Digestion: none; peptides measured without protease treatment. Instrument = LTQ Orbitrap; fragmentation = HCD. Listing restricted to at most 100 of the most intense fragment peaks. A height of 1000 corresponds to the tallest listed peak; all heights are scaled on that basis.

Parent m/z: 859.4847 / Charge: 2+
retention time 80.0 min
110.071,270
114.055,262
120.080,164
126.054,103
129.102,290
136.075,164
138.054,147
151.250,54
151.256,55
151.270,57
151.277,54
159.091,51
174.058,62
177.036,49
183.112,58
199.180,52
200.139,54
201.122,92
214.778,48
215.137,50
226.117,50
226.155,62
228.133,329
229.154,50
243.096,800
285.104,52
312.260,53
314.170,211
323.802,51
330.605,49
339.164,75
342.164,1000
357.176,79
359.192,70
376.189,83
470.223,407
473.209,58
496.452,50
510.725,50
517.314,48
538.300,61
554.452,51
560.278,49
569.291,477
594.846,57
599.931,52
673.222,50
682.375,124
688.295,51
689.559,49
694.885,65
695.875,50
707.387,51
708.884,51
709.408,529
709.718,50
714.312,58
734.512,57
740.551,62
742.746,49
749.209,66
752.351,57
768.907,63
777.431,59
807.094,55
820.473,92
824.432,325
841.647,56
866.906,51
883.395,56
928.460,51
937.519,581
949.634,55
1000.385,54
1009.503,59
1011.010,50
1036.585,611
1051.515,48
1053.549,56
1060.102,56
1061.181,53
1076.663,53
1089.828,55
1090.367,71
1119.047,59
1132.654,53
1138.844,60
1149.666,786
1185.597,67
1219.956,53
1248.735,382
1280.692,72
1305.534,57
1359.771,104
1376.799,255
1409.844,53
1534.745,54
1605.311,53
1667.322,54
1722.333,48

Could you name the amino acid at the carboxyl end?
It is glycine (G).

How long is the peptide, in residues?
Its length is 16 residues.

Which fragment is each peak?
y7 at 709.408, y8 at 824.432, y9 at 937.519, y10 at 1036.585, y11 at 1149.666, y12 at 1248.735, y13 at 1376.799, b1 at 114.055, b2 at 243.096, b3 at 342.164, b4 at 470.223, b5 at 569.291, b6 at 682.375, b13^2+ at 708.884, y13-NH3 at 1359.771, a3 at 314.170, int. VQ-CO at 200.139, int. VQ at 228.133, int. EVQ-H2O at 339.164, int. EVQ at 357.176, immonium H at 110.071

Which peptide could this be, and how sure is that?
1) (ac)-AEVQVLVLDGRGHLLG, 99%

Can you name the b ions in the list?
b1, b2, b3, b4, b5, b6 and b13.

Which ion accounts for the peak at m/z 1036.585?
For m/z 1036.585, the assignment is y10: the last 10 residues (VLDGRGHLLG), charge 1+.

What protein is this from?
Large ribosomal subunit protein uL13 (RPL13A, P40429), residues 2 to 17.

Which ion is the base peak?
That's b3 at m/z 342.164, in other words the first 3 residues (AEV), charge 1+.